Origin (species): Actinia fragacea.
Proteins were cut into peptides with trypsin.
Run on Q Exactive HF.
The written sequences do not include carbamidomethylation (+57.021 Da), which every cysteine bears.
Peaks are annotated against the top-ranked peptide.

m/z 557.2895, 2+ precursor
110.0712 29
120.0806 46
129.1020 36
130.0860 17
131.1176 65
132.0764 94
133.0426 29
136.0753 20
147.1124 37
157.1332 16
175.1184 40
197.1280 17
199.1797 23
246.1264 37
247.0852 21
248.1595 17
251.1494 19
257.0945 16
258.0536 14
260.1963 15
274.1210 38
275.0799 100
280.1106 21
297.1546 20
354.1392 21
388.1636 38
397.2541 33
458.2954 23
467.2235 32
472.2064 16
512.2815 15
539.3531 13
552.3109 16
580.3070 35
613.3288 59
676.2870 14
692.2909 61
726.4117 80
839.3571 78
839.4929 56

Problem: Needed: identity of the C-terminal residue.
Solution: Lysine, written K.

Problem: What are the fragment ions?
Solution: y1 147.1124 | y2 260.1963 | y3 397.2541 | y4 512.2815 | y5 613.3288 | y6 726.4117 | y7 839.4929 | b2 275.0799 | b3 388.1636 | y1-H2O 129.1020 | y1-NH3 130.0860 | b2-NH3 258.0536 | a2 247.0852 | int. TDH 354.1392 | int. ITDH 467.2235 | imm. H 110.0712 | imm. C(cam) 133.0426

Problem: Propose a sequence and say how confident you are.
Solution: {"NCLITDHIK": "99%"}

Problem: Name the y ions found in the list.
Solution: y1, y2, y3, y4, y5, y6 and y7.

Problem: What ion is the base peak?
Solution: m/z 275.0799 is labelled b2, which refers to the first 2 residues (NC), charge 1+.